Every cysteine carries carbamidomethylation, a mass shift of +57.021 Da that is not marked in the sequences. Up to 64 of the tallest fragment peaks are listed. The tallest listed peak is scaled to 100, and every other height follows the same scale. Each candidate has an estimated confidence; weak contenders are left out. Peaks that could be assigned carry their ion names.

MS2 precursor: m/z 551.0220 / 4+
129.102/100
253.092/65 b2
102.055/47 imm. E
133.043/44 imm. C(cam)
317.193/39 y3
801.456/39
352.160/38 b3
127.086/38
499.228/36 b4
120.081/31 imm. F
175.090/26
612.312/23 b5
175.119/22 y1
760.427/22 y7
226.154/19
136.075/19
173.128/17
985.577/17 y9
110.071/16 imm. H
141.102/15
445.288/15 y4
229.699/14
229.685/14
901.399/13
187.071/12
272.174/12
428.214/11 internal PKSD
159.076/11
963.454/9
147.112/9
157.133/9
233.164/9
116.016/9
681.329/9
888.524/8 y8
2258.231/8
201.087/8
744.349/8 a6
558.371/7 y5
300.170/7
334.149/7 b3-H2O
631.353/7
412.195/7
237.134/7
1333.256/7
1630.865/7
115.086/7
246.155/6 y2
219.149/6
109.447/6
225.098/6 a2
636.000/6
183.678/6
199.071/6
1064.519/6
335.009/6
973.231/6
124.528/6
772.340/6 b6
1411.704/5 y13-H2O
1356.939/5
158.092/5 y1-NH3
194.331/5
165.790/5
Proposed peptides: {"DHVFLCEGEEPKSDLKAAR": "high"}
Calculated monoisotopic mass: 2200.0583 Da | Precursor mass error: +0.3 ppm | Explained intensity: 47% | Taxon: Homo sapiens | Measured neutral mass: 2200.059 Da

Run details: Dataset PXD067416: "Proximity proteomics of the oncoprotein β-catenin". Species: Homo sapiens. The proteins were cleaved with trypsin. The fragmentation method was HCD, and the measurements were made on LTQ Orbitrap Velos.